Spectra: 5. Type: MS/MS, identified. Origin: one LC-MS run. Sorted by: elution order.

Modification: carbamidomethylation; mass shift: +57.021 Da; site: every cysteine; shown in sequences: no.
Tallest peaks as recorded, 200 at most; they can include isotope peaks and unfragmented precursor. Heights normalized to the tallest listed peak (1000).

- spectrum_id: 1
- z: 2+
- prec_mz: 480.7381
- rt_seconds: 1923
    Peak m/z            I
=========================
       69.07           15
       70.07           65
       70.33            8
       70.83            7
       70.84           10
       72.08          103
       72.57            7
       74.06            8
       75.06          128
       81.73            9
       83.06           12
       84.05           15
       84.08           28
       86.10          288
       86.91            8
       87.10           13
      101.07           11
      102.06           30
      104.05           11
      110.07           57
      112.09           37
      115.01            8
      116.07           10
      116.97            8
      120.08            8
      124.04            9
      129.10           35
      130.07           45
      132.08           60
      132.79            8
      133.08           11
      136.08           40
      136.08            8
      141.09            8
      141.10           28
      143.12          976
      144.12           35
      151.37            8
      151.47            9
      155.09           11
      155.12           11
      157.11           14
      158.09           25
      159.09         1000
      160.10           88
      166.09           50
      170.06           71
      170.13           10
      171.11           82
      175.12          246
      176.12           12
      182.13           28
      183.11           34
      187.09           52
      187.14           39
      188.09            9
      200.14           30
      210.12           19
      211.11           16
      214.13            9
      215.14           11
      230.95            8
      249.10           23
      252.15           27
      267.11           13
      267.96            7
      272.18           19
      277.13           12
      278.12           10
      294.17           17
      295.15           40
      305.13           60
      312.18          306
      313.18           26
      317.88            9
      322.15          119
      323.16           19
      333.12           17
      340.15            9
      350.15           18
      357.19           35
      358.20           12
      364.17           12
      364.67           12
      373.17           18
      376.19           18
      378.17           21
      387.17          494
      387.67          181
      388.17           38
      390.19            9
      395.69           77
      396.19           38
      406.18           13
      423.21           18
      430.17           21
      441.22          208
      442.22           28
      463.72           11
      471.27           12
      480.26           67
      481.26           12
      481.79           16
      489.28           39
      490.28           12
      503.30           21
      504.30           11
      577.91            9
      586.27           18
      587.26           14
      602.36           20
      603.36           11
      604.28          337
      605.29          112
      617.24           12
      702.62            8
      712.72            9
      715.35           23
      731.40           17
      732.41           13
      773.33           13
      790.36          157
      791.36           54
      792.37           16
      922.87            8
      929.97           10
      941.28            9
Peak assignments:
  175.12 y1 +R
  312.18 y2 +H
  441.22 y3 +E
  604.28 y4 +Y
  790.36 y5 +W
  395.69 y5^2
  171.11 b2 +GI
  357.19 b3 +W
  157.11 y1-18
  158.09 y1-17
  294.17 y2-18
  295.15 y2-17
  423.21 y3-18
  586.27 y4-18
  587.26 y4-17
  773.33 y5-17
  387.17 y5-17^2
  143.12 a2
  249.10 int EH-18
  267.11 int EH
  322.15 int WY-28
  350.15 int WY
  430.17 int YEH
  84.05 imm. E-18
  86.10 imm. L/I
  102.06 imm. E
  110.07 imm. H
  112.09 imm. R-17
  136.08 imm. Y
  159.09 imm. W
  87.10 imm. L/I+i
  144.12 a2+i
  160.10 imm. W+i
  176.12 y1+i
  313.18 y2+i
  323.16 int WY-28+i
  358.20 b3+i
  387.67 y5-17^2+i
  388.17 y5-17^2+2i
  396.19 y5^2+i
  442.22 y3+i
  605.29 y4+i
  791.36 y5+i
  792.37 y5+2i
Proposed sequence: GIWYEHR (firm)
Elemental formula: C45H61N13O11
Protein match: Isocitrate dehydrogenase [NADP] (idh1, A0A8C4IYQ0)
Measured neutral mass: 959.462 Da

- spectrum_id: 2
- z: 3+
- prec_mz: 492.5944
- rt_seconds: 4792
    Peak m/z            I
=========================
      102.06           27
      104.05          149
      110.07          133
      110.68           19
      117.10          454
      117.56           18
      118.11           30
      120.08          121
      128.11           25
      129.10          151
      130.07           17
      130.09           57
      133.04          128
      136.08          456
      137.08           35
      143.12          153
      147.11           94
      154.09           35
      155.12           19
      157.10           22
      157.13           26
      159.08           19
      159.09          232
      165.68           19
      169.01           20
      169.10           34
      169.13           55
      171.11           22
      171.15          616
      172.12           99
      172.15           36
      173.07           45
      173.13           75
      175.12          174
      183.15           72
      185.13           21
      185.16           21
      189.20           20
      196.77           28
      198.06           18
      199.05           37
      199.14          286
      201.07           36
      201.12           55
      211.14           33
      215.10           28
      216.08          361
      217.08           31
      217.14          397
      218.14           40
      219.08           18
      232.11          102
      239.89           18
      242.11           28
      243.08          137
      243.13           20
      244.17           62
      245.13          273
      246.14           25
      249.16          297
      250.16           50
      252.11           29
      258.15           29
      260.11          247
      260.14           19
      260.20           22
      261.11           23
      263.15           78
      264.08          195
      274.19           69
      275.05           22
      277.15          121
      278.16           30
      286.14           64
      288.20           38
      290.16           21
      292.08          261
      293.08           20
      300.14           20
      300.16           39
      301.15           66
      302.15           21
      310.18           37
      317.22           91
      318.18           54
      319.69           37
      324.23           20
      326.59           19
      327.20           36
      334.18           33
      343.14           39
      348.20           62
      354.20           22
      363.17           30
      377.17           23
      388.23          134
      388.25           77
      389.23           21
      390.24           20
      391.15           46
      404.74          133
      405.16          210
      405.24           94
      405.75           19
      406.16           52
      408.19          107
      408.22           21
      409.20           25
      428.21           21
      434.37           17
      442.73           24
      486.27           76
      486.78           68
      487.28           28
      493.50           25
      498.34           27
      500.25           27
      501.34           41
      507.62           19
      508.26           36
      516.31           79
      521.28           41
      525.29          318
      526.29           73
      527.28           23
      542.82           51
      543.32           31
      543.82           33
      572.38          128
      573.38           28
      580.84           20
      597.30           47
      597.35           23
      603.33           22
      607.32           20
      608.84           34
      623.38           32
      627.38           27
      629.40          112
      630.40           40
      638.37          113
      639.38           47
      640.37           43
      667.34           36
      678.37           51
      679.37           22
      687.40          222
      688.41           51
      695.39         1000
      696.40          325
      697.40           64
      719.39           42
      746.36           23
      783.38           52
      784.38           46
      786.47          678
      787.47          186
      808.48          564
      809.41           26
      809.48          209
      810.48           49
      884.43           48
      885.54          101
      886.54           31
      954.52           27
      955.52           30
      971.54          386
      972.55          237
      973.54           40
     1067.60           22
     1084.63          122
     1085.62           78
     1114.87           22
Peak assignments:
  175.12 y1 +R
  274.19 y2 +V
  388.23 y3 +N
  525.29 y4 +H
  263.15 y4^2
  638.37 y5 +L
  319.69 y5^2
  695.39 y6 +G
  348.20 y6^2
  808.48 y7 +L
  404.74 y7^2
  971.54 y8 +Y
  486.27 y8^2
  1084.63 y9 +L
  542.82 y9^2
  260.11 b2 +VC
  391.15 b3 +M
  508.26 y4-17
  678.37 y6-17
  954.52 y8-17
  1067.60 y9-17
  232.11 a2
  334.18 int YLG
  390.24 int LYL
  405.16 int CML
  408.19 int MLY
  521.28 int MLYL
  104.05 imm. M
  110.07 imm. H
  133.04 imm. C(cam)
  136.08 imm. Y
  137.08 imm. Y+i
  261.11 b2+i
  389.23 y3+i
  405.24 y7^2+i
  405.75 y7^2+2i
  406.16 int CML+i
  409.20 int MLY+i
  486.78 y8^2+i
  487.28 y8^2+2i
  526.29 y4+i
  543.32 y9^2+i
  543.82 y9^2+2i
  639.38 y5+i
  679.37 y6-17+i
  696.40 y6+i
  697.40 y6+2i
  809.48 y7+i
  810.48 y7+2i
  955.52 y8-17+i
  972.55 y8+i
  973.54 y8+2i
  1085.62 y9+i
Proposed sequence: VCMLYLGLHNVR selected as M+1 (good)
Elemental formula: C65H107N19O16S2
Measured neutral mass: 1474.761 Da (M+1 peak)
Probably co-isolated: VVVDALAGLK/2 at m/z 492.81, with y1 147.11, b2 199.14, y2 260.20, y3 317.22, y4 388.25, y5 501.34, y6 572.38, y7 687.40, y8 786.47, y9 885.54

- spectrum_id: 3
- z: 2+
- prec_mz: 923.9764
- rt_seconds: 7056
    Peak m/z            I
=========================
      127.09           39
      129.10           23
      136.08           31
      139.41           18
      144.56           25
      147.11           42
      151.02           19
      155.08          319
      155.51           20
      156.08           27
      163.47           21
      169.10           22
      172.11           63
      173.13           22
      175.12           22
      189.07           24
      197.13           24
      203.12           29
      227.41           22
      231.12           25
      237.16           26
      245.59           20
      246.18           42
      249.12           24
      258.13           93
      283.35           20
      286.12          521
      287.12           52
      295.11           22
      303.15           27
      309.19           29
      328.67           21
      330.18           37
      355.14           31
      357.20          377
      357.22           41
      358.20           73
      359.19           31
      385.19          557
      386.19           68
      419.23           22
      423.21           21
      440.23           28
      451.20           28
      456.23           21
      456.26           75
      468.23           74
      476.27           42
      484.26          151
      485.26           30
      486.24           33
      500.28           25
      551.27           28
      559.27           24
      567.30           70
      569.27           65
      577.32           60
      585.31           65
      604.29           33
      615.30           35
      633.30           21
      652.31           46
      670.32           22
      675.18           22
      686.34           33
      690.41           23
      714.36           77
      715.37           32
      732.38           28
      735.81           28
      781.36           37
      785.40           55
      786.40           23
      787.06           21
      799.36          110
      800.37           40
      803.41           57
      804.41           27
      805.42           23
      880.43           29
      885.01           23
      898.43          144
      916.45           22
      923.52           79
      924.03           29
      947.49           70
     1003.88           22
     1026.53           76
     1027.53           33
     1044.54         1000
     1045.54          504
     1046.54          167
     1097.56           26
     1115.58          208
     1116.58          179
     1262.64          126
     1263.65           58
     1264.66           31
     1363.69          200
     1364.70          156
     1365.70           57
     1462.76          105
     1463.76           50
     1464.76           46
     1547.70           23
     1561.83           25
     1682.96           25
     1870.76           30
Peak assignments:
  147.11 y1 +K
  246.18 y2 +V
  476.27 y4 +TE
  577.32 y5 +T
  690.41 y6 +L
  947.49 y8 +PC
  1044.54 y9 +P
  1115.58 y10 +A
  1262.64 y11 +F
  1363.69 y12 +T
  1462.76 y13 +V
  1561.83 y14 +V
  155.08 b2 +PG
  286.12 b3 +M
  385.19 b4 +V
  484.26 b5 +V
  585.31 b6 +T
  732.38 b7 +F
  803.41 b8 +A
  129.10 y1-18
  357.22 y3-18
  1026.53 y9-18
  1097.56 y10-18
  567.30 b6-18
  714.36 b7-18
  785.40 b8-18
  127.09 a2
  258.13 a3
  357.20 a4
  456.26 a5
  169.10 int AP
  189.07 int GM
  203.12 int MV-28
  231.12 int MV
  249.12 int TF
  330.18 int MVV
  355.14 int PPC
  419.23 int VTFA
  468.23 int PPCL
  569.27 int PPCLT
  670.32 int PPCLTT
  156.08 b2+i
  287.12 b3+i
  358.20 a4+i
  386.19 b4+i
  485.26 b5+i
  715.37 b7-18+i
  786.40 b8-18+i
  804.41 b8+i
  805.42 b8+2i
  1027.53 y9-18+i
  1045.54 y9+i
  1046.54 y9+2i
  1116.58 y10+i
  1263.65 y11+i
  1264.66 y11+2i
  1364.70 y12+i
  1365.70 y12+2i
  1463.76 y13+i
  1464.76 y13+2i
Proposed sequence: PGMVVTFAPPCLTTEVK (good)
Elemental formula: C83H135N19O24S2
Measured neutral mass: 1845.938 Da

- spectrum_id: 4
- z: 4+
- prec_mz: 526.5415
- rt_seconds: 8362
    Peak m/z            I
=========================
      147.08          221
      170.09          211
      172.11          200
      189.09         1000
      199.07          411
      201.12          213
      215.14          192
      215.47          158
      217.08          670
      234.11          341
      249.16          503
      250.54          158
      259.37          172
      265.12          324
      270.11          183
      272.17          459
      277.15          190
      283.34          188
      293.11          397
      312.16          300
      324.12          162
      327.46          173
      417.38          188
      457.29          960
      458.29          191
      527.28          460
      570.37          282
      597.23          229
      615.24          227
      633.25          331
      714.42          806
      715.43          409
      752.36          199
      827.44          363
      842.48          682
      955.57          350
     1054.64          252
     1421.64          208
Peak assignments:
  272.17 y2 +PR
  457.29 y4 +GK
  570.37 y5 +L
  714.42 y7 +GS
  842.48 y8 +Q
  955.57 y9 +L
  1054.64 y10 +V
  217.08 b2 +DT
  199.07 b2-18
  312.16 b3-18
  189.09 a2
  201.12 int SL
  215.14 int TL
  249.16 int LY-28
  265.12 int YE-28
  277.15 int LY
  293.11 int YE
  458.29 y4+i
  715.43 y7+i
Proposed sequence: DTLYEAVKEVLQGSLGKPR (good)
Elemental formula: C93H155N25O30
Protein match: Ribosomal protein (rpl10a, A0A8C4GSZ2)
Measured neutral mass: 2102.137 Da

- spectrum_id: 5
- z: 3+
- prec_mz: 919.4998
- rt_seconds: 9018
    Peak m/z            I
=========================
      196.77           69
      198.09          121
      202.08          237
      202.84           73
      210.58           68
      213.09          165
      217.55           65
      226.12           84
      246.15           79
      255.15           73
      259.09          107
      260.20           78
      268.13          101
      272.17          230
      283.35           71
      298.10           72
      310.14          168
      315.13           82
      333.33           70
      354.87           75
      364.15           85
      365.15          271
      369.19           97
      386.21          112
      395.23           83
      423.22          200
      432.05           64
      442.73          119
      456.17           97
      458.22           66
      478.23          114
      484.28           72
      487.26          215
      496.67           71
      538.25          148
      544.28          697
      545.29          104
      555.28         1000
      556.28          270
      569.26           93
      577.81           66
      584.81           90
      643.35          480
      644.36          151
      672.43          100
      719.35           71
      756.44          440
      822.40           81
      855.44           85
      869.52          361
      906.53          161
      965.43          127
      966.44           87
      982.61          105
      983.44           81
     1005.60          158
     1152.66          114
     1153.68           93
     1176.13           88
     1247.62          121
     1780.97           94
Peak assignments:
  272.17 y2 +PR
  386.21 y3 +N
  487.26 y4 +T
  544.28 y5 +G
  643.35 y6 +V
  756.44 y7 +L
  869.52 y8 +L
  982.61 y9 +L
  1780.97 y17
  202.08 b2 +SN
  365.15 b3 +Y
  478.23 b4 +L
  255.15 y2-17
  369.19 y3-17
  259.09 int EE
  545.29 y5+i
  644.36 y6+i
Proposed sequence: SNYLLNTGIAGIEEADLLLLVGTNPR (good)
Elemental formula: C122H202N32O40
Measured neutral mass: 2755.478 Da

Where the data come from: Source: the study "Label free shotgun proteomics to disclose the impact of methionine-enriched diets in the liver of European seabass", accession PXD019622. Species sampled: Dicentrarchus labrax. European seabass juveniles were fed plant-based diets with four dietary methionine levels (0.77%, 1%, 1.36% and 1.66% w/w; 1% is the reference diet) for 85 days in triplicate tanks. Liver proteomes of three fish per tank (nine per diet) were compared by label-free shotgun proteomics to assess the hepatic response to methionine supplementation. Sample conditions: material: liver; time: 85 days of feeding. The digestion used trypsin. Instrument of acquisition: Q Exactive.